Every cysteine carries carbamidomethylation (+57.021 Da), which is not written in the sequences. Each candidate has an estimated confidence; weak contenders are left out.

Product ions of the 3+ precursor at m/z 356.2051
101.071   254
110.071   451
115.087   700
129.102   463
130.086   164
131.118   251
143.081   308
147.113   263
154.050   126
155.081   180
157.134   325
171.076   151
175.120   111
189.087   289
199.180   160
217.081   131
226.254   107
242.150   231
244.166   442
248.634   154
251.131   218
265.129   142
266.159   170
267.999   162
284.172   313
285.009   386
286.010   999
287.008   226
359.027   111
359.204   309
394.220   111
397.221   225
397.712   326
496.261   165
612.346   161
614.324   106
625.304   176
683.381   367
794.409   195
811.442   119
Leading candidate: AALQASLQHK - firm
Modified residues: none; Precursor error: +0.4 ppm; Share of listed intensity explained: 45%; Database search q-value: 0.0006; Precursor neutral mass: 1065.593 Da
Peaks accounted for: 115.087 -> a2, 129.102 -> y1-H2O, 110.071 -> Imm-H, 683.381 -> y6, 397.712 -> y7-NH3++, 284.172 -> y2, 143.081 -> b2, 147.113 -> y1, 101.071 -> Imm-Q, 397.221 -> y7-H2O++, 794.409 -> y7-NH3, 266.159 -> y2-H2O, 130.086 -> y1-NH3, 612.346 -> y5, 811.442 -> y7, 394.220 -> y3-H2O

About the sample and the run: Peptides were generated by digestion with trypsin. Spectra were acquired on Orbitrap Exploris 480.